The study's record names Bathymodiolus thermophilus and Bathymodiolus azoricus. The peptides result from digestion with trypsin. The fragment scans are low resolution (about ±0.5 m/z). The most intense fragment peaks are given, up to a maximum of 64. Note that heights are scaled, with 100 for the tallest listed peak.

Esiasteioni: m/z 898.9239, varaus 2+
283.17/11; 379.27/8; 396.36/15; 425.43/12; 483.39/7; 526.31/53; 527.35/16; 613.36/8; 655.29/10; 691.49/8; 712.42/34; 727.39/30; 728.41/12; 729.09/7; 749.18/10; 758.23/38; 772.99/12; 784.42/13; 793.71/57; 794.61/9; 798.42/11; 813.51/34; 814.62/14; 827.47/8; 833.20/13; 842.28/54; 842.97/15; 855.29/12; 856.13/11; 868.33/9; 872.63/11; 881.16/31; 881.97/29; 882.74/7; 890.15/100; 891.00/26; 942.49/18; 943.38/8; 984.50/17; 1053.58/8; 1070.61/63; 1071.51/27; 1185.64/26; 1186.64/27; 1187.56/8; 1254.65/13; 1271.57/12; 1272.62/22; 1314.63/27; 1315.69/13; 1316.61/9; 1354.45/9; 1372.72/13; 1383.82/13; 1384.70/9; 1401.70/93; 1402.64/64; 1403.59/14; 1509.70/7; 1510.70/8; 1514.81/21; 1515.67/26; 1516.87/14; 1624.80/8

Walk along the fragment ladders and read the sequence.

The precursor at m/z 898.9239, charge 2+, has a neutral mass of 1795.833 Da.

y series, read from the C-terminus, beginning at water plus a proton (19.018):
y ion 425.43: +406.41 = a gap (residues unknown)
y ion 526.31: +100.88 = T
y ion 655.29: +128.98 = E
y ion 712.42: +57.13 = G
y ion 813.51: +101.09 = T
y ion 942.49: +128.98 = E
y ion 1070.61: +128.12 = K/Q
y ion 1185.64: +115.03 = D
y ion 1314.63: +128.99 = E
y ion 1401.70: +87.07 = S
y ion 1514.81: +113.11 = L/I
Last y ion to whole peptide (MH+): 282.03 = a gap (residues unknown)

b ladder (N-terminus first), start = proton (1.007):
b ion 283.17: +282.16 = a gap (residues unknown)
b ion 396.36: +113.19 = L/I
b ion 483.39: +87.03 = S
b ion 727.39: +244.00 = a gap that may be D + E, or F + P, or L/I + M, or M(+15.99) + P (this step gives no order)
b ion 984.50: +257.11 = a gap that may be A + W, or E + K/Q, or R + T (this step gives no order)
b ion 1271.57: +287.07 = a gap that may be M + R, or T + W (this step gives no order)
b ion 1372.72: +101.15 = T
b ion 1509.70: +136.98 = H
MH+ minus water minus the last b ion: 269.13 = a gap that may be L/I + R (this step gives no order)

Partial sequence: (282.16 Da)LSED(K/Q)ETGETH(269.13 Da). Each L may be isoleucine.

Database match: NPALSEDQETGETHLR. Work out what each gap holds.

- NPA: calculated 282.133, observed 282.16
- LR: calculated 269.185, observed 269.13
Its calculated mass is 1795.834 Da, and the precursor gives 1795.833.

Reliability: 99%
Annotation:
ion	m/z
precursor-18^2+	890.15
y12	1401.70
y12 iso1	1402.64
y9	1070.61
y14^2+	793.71
y15^2+	842.28
y4	526.31
y13^2+	758.23
y6	712.42
y7	813.51
b7	727.39
y11	1314.63
y9 iso1	1071.51
y10	1185.64
y13	1514.81
y8	942.49
b9	984.50
y4 iso1	527.35
b4	396.36
y7 iso1	814.62
b13	1372.72
y11 iso1	1315.69
b12-17	1254.65
b12	1271.57
y3	425.43
b7 iso1	728.41
b3	283.17
y5	655.29
a8	827.47
y9-17	1053.58
b14 iso1	1510.70
y8 iso1	943.38
b4-17	379.27
b14	1509.70
b5	483.39